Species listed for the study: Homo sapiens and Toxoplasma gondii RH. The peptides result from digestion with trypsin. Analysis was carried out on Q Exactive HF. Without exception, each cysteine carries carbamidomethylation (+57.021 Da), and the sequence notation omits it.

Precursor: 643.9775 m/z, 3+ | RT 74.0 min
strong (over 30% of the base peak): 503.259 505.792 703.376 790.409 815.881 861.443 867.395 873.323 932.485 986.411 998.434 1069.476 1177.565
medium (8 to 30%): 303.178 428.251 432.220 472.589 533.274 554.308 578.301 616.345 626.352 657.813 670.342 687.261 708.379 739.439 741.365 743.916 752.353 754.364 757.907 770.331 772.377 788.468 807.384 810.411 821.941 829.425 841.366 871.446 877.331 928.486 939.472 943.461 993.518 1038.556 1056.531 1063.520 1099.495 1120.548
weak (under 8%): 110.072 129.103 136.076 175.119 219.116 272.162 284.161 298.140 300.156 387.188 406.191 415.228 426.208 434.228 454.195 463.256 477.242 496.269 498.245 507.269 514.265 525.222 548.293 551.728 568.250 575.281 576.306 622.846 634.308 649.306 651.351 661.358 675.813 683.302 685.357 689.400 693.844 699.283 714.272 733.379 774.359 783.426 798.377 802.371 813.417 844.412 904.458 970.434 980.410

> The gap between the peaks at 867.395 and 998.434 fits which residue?
Spacing 131.039 -> methionine (M), residue mass 131.040.

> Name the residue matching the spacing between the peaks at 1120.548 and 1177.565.
The separation is 57.017, consistent with glycine (G) at residue mass 57.021.

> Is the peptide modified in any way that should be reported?
Yes; acetylation on the N-terminus.

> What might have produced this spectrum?
(+42.01)-SGLSSAAHGGMAASSLAEQR
Probability correct: 0.99

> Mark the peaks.
1177.57 (y(12)); 790.41 (y(7)); 861.44 (y(8)); 998.43 (b(11)); 867.40 (b(10)); 503.26 (y(4)); 932.49 (y(9)); 703.38 (y(6)); 1069.48 (b(12)); 815.88 (y(17)²⁺); 1120.55 (y(11)); 616.35 (y(5)); 657.81 (y(13)²⁺); 772.38 (y(16)²⁺); 432.22 (y(3)); 303.18 (y(2)); 1063.52 (y(10)); 844.41 (y(8)-NH3); 300.16 (b(3)); 175.12 (y(1)); 272.16 (a(3)); 649.31 (y(13)-NH3²⁺); 685.36 (y(6)-H2O); 387.19 (b(4)); 110.07 (imm H)

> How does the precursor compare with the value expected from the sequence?
Error +5.0 ppm vs. calculated m/z 643.9743.

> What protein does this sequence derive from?
Sjogren's syndrome/scleroderma autoantigen 1 (Autoantigen p27) protein (BN1205_063570, B9Q6X5, Toxoplasma gondii), residues 2 to 21.